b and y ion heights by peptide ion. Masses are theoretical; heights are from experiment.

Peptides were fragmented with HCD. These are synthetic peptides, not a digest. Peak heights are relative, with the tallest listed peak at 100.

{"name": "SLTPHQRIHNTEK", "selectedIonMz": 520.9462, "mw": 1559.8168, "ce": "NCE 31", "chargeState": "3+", "peak_list": {"147.113": [5, "y1+"], "201.123": [34, "b2+"], "276.155": [1, "y2+"], "302.171": [9, "b3+"], "377.203": [2, "y3+"], "491.246": [2, "y4+"], "513.278": [4, "y8++"], "536.283": [1, "b5+"], "581.807": [25, "y9++"], "628.305": [3, "y5+"], "630.334": [100, "y10++"], "680.858": [61, "y11++"], "707.863": [2, "b12++"], "737.400": [2, "y12++"], "1025.549": [3, "y8+"]}}

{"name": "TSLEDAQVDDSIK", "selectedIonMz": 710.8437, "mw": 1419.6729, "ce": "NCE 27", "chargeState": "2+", "peak_list": {"147.113": [9, "y1+"], "189.087": [34, "b2+"], "260.197": [3, "y2+"], "302.171": [14, "b3+"], "347.229": [10, "y3+"], "431.214": [16, "b4+"], "462.256": [13, "y4+"], "546.241": [13, "b5+"], "560.262": [3, "y10++"], "577.283": [33, "y5+"], "616.804": [30, "y11++"], "660.320": [4, "y12++"], "676.351": [42, "y6+"], "745.336": [5, "b7+"], "804.410": [39, "y7+"], "844.405": [4, "b8+"], "875.447": [47, "y8+"], "959.432": [1, "b9+"], "990.474": [100, "y9+"], "1119.516": [77, "y10+"], "1232.600": [26, "y11+"], "1319.633": [3, "y12+"]}}

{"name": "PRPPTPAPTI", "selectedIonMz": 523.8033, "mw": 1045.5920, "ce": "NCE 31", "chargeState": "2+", "peak_list": {"132.102": [13, "y1+"], "233.150": [7, "y2+"], "254.161": [22, "b2+"], "275.161": [2, "b5++"], "323.687": [5, "b6++"], "330.202": [49, "y3+"], "359.206": [13, "b7++"], "401.239": [4, "y4+"], "407.732": [14, "b8++"], "458.256": [9, "b9++"], "498.292": [3, "y5+"], "549.314": [20, "b5+"], "717.404": [100, "b7+"], "793.445": [11, "y8+"], "915.505": [5, "b9+"]}}